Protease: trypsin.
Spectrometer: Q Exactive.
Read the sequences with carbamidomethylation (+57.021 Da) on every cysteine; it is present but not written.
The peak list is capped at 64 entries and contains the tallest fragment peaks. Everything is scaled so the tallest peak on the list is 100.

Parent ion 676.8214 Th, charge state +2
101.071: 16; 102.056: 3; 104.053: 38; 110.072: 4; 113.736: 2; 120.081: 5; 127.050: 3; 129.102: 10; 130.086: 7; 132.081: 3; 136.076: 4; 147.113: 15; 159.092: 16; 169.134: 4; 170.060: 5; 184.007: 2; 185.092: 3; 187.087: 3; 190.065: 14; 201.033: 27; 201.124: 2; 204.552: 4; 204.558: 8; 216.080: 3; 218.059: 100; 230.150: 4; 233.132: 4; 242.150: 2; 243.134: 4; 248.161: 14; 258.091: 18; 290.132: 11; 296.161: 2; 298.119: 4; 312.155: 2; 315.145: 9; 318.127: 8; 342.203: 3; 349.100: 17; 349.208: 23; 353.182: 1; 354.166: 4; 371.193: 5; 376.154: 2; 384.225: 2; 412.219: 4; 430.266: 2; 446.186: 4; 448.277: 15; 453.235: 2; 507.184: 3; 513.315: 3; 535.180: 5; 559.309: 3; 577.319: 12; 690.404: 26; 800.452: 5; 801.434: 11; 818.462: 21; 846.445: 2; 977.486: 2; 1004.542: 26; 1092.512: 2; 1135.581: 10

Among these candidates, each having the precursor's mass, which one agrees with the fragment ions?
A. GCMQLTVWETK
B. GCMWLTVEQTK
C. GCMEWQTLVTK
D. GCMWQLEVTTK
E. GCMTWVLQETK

It's D: GCMWQLEVTTK. The counts of b and y ions that match are 6 for A, 8 for B, 6 for C, 12 for D and 6 for E.

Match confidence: 99%
Ions assigned:
- y1, 147.113
- y2, 248.161
- y3, 349.208
- y4, 448.277
- y5, 577.319
- y6, 690.404
- y7, 818.462
- y8, 1004.542
- y9, 1135.581
- b2, 218.059
- b3, 349.100
- b4, 535.180
- y1-H2O, 129.102
- y1-NH3, 130.086
- y2-H2O, 230.150
- y4-H2O, 430.266
- y5-H2O, 559.309
- y7-H2O, 800.452
- y7-NH3, 801.434
- a2, 190.065
- a4, 507.184
- internal VT, 201.124
- internal QL, 242.150
- internal LE, 243.134
- internal MW-CO, 290.132
- internal WQ, 315.145
- internal MW, 318.127
- internal LEV, 342.203
- internal QLE-H2O, 353.182
- internal QLE, 371.193
- internal MWQ, 446.186
- imm(Q), 101.071
- imm(E), 102.056
- imm(M), 104.053
- imm(W), 159.092